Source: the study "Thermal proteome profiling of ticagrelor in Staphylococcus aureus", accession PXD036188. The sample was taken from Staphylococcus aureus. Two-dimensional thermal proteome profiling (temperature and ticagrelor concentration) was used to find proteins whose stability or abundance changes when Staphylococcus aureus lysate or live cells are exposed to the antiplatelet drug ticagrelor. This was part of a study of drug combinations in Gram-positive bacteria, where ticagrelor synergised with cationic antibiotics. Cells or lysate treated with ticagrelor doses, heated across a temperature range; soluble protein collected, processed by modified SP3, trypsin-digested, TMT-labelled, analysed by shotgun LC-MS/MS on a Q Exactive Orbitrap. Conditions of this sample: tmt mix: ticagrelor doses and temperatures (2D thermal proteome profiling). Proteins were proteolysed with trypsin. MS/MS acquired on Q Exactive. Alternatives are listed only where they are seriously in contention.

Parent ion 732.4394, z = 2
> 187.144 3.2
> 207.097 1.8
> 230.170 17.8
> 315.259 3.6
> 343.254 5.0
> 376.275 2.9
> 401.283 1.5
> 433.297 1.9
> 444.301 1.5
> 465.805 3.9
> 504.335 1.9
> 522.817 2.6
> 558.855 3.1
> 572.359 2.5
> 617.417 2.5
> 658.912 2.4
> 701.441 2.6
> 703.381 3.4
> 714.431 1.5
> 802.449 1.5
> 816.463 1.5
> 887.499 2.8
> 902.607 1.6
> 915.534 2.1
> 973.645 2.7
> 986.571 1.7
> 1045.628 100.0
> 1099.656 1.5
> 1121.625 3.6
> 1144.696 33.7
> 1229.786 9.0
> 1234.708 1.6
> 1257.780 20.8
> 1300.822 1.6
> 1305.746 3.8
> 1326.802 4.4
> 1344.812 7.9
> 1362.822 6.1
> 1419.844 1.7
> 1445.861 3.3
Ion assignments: y2 (207.097), y8 (1121.625), b1 (343.254), b2 (444.301), b4++ (465.805), b5 (1045.628), b6 (1144.696), b7 (1257.780), b8 (1344.812), b8-H2O (1326.802), a1 (315.259), a7 (1229.786), int(TK(+229.16)ED) (703.381), whole tag (230.170)
Suggested sequence: (+229.16)-ITK(+229.16)EDVIST, secure, 99%
Modified residues: a TMT 6/10/11-plex tag on the N-terminus and a TMT 6/10/11-plex tag on K3 | Calculated mass: 1462.8649 Da